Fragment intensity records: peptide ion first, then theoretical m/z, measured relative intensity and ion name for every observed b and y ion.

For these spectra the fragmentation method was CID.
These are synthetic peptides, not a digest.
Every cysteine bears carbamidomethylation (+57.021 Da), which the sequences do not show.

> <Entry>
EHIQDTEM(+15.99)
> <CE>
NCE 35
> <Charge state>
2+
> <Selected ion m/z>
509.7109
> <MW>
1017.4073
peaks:
166.053; 43 (y1)
267.109; 7 (b2)
295.096; 17 (y2)
380.193; 17 (b3)
396.144; 20 (y3)
623.278; 20 (b5)
639.229; 7 (y5)
724.326; 25 (b6)
752.313; 5 (y6)
853.369; 100 (b7)
$$$$

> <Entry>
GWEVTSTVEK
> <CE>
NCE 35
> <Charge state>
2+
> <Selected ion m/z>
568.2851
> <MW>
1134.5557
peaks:
244.108; 66 (b2)
276.155; 5 (y2)
332.679; 1 (y6++)
373.151; 40 (b3)
375.224; 6 (y3)
446.735; 2 (y8++)
472.219; 36 (b4)
476.271; 16 (y4)
539.774; 2 (y9++)
563.304; 11 (y5)
573.267; 3 (b5)
660.299; 8 (b6)
664.351; 99 (y6)
761.346; 2 (b7)
763.420; 93 (y7)
860.415; 4 (b8)
892.462; 100 (y8)
989.457; 8 (b9)
$$$$

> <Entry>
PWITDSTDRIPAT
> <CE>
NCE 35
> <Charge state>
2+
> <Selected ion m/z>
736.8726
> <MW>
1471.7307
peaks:
284.139; 18 (b2)
288.155; 26 (y3)
397.223; 8 (b3)
401.239; 5 (y4)
488.241; 3 (y9++)
498.271; 3 (b4)
536.757; 4 (b9++)
557.341; 9 (y5)
593.299; 19 (b10++)
595.307; 4 (y11++)
613.298; 16 (b5)
641.825; 10 (b11++)
672.367; 10 (y6)
677.344; 84 (b12++)
688.346; 6 (y12++)
700.330; 5 (b6)
773.415; 6 (y7)
801.378; 1 (b7)
860.447; 19 (y8)
916.405; 7 (b8)
975.474; 12 (y9)
1072.506; 12 (b9)
1076.522; 29 (y10)
1185.590; 100 (b10)
1189.606; 23 (y11)
$$$$

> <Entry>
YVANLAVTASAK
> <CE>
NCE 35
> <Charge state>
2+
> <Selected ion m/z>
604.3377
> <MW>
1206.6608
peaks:
263.139; 25 (b2)
305.182; 7 (y3)
334.176; 5 (b3)
376.219; 8 (y4)
448.219; 6 (b4)
473.272; 5 (y10++)
477.267; 20 (y5)
522.806; 2 (y11++)
561.303; 24 (b5)
576.335; 58 (y6)
632.340; 7 (b6)
647.372; 66 (y7)
731.409; 7 (b7)
760.456; 17 (y8)
832.456; 4 (b8)
874.499; 22 (y9)
903.493; 5 (b9)
945.536; 100 (y10)
990.525; 4 (b10)
1044.605; 2 (y11)
1061.563; 2 (b11)
$$$$

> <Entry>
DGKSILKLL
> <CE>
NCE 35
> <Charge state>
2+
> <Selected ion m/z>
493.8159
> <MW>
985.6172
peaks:
173.056; 3 (b2)
243.686; 2 (y4++)
245.186; 29 (y2)
301.151; 6 (b3)
343.744; 1 (y6++)
371.727; 4 (b7++)
373.281; 17 (y3)
388.183; 9 (b4)
407.792; 16 (y7++)
428.269; 61 (b8++)
436.302; 100 (y8++)
486.365; 10 (y4)
501.267; 10 (b5)
599.449; 10 (y5)
614.351; 36 (b6)
686.481; 46 (y6)
742.446; 53 (b7)
855.530; 11 (b8)
$$$$

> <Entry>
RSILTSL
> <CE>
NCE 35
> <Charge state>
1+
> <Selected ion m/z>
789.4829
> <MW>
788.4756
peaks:
244.140; 7 (b2)
320.182; 3 (y3)
357.224; 9 (b3)
433.266; 4 (y4)
470.309; 15 (b4)
546.350; 3 (y5)
571.356; 24 (b5)
633.382; 3 (y6)
658.388; 100 (b6)
$$$$

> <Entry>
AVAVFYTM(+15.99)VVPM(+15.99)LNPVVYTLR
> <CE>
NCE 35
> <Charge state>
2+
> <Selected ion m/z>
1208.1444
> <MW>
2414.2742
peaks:
389.251; 2 (y3)
552.314; 9 (y4)
651.382; 4 (y5)
752.398; 1 (b7)
847.504; 13 (y7)
899.433; 5 (b8)
961.547; 8 (y8)
998.502; 20 (b9)
1038.039; 1 (y17++)
1074.631; 2 (y9)
1097.570; 37 (b10)
1318.719; 100 (y11)
1417.787; 17 (y12)
1454.742; 4 (b13)
1516.856; 5 (y13)
1568.785; 5 (b14)
1663.891; 2 (y14)
1764.939; 4 (y15)
1863.975; 4 (b17)
$$$$

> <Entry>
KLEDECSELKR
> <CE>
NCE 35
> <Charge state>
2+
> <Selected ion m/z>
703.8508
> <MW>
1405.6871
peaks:
242.186; 5 (b2)
303.214; 6 (y2)
308.153; 2 (b5++)
371.229; 8 (b3)
396.705; 2 (y6++)
416.298; 16 (y3)
461.227; 7 (y7++)
486.256; 40 (b4)
518.740; 10 (y8++)
545.341; 6 (y4)
552.747; 3 (b9++)
583.261; 24 (y9++)
615.298; 11 (b5)
616.795; 4 (b10++)
632.373; 17 (y5)
639.803; 100 (y10++)
775.329; 5 (b6)
792.403; 39 (y6)
862.361; 3 (b7)
921.446; 87 (y7)
991.404; 10 (b8)
1036.473; 43 (y8)
1104.488; 11 (b9)
1165.515; 64 (y9)
1232.583; 34 (b10)
1278.599; 31 (y10)
$$$$

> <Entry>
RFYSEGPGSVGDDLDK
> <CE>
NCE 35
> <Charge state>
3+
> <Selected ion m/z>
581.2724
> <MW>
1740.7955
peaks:
262.140; 1 (y2)
370.672; 4 (b6++)
375.224; 1 (y3)
381.187; 7 (y7++)
419.198; 1 (b7++)
424.703; 4 (y8++)
447.709; 9 (b8++)
467.240; 5 (b3)
490.251; 1 (y4)
491.225; 27 (b9++)
501.741; 19 (y10++)
530.251; 7 (y11++)
540.759; 53 (b10++)
554.272; 4 (b4)
569.270; 61 (b11++)
605.278; 7 (y5)
626.783; 4 (b12++)
662.299; 100 (y6)
683.315; 11 (b5)
684.297; 4 (b13++)
740.336; 21 (b6)
761.368; 15 (y7)
798.352; 11 (b15++)
848.400; 4 (y8)
894.410; 3 (b8)
905.421; 1 (y9)
981.442; 4 (b9)
$$$$